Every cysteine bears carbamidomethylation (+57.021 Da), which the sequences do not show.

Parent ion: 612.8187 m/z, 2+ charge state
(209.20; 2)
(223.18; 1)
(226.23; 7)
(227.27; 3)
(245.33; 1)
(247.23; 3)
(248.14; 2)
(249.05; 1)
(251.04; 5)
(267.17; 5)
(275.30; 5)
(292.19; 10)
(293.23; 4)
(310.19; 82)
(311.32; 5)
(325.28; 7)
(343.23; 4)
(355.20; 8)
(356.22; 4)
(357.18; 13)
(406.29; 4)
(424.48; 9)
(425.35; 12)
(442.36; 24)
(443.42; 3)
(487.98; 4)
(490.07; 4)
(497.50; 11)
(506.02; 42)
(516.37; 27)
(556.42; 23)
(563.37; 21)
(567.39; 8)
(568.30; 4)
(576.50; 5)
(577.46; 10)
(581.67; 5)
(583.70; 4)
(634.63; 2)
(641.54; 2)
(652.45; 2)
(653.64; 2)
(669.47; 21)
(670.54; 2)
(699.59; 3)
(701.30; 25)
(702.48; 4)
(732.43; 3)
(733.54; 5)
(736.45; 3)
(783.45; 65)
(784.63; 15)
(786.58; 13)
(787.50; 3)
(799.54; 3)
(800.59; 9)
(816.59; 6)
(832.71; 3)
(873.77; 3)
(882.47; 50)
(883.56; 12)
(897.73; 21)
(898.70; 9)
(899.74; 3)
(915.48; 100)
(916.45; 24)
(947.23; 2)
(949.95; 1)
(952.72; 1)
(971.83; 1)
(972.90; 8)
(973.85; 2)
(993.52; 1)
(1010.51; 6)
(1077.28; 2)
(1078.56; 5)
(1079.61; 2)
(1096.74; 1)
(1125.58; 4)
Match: VDKVNIMN(+0.98)YK
Reliability: 99%
Modifications: deamidation on N8
Calculated monoisotopic mass: 1223.6220 Da
Error: +0.7 ppm
Share of listed intensity explained: 69%
Bonds covered: 7 of 9
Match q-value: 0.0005
Organism: Bacillus subtilis
Observed mass: 1223.623 Da
Matched peaks: 292.19 -> y2-H2O, 310.19 -> y2, 325.28 -> b3-H2O, 343.23 -> b3, 424.48 -> b4-H2O, 425.35 -> y3 or b4-NH3, 442.36 -> b4, 443.42 -> b4 isotope, 506.02 -> y8++, 556.42 -> y4 or b5, 563.37 -> y9++, 669.47 -> y5 or b6, 783.45 -> y6, 784.63 -> y6 isotope, 800.59 -> b7, 882.47 -> y7, 883.56 -> y7 isotope, 897.73 -> b8-H2O, 898.70 -> b8-H2O isotope, 915.48 -> b8, 916.45 -> b8 isotope, 1010.51 -> y8, 1078.56 -> b9, 1079.61 -> b9 isotope, 1125.58 -> y9

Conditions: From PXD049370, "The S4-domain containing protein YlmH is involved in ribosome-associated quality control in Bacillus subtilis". Sample from Bacillus subtilis subsp. subtilis str. 168. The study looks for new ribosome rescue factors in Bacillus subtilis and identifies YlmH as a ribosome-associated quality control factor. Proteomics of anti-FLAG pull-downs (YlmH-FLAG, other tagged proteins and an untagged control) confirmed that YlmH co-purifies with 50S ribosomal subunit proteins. FLAG-tagged protein pulled down with anti-FLAG M2 beads from LB-grown cells, SDS-PAGE, in-gel trypsin digestion, C18 cleanup; Easy-nLC 1200, 50 cm C18 column, 60 min gradient, Q Exactive Plus, HCD, label-free. The sample: strain: 168; material: cells; medium: LB; extract: anti-FLAG affinity pull-down, in-gel tryptic digest. Proteins were subjected to digestion with trypsin. MS/MS acquired on Q Exactive Plus. MS2 resolution: low (0.5 m/z tolerance).